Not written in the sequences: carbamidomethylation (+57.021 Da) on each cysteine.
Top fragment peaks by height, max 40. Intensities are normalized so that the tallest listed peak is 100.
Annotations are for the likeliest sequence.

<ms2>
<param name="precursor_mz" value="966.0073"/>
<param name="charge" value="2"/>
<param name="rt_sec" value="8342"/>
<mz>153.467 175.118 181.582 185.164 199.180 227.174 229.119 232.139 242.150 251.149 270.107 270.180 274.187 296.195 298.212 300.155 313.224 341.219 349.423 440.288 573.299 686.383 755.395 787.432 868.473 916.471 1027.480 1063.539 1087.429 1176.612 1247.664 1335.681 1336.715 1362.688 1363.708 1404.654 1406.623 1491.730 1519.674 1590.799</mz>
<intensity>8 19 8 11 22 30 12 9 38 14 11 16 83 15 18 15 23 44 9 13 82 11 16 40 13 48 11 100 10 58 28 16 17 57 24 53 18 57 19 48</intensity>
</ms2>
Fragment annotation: 175.12 (y1+); 229.12 (int. VE); 242.15 (b3+); 270.18 (int. GLV); 274.19 (y2+); 300.16 (int. DAL); 313.22 (a4+); 341.22 (b4+); 440.29 (b5+); 573.30 (y5+); 686.38 (y6+); 755.40 (b8+); 787.43 (y7+); 868.47 (b9+); 916.47 (y8+); 1063.54 (y9+); 1247.66 (y11+); 1362.69 (y12+); 1491.73 (y13+); 1590.80 (y14+)
Best match: AGLVVEDALFETLPSDVR (confidence 99%)
Modifications: none
Theoretical neutral mass: 1930.0048 Da
Intensity explained: 67%
Bond coverage: 13 of 17
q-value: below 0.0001
Source protein: Volume-regulated anion channel subunit LRRC8C (LRRC8C, Q8TDW0)
Taxon: Homo sapiens
Residues the ladder does not order: A1-L3, P14-D16

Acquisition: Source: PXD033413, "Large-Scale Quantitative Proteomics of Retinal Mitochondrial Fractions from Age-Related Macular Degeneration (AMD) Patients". Species sampled: Homo sapiens. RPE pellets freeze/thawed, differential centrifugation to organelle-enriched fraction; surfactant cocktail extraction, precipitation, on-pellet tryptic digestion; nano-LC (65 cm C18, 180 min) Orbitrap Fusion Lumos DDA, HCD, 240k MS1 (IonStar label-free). Recorded for this sample: material: retinal pigment epithelium, organelle-enriched fraction; clinical group: early AMD (Minnesota Grading System stage 2). The protein sample was treated with trypsin for digestion. Acquisition was done on Orbitrap Fusion Lumos.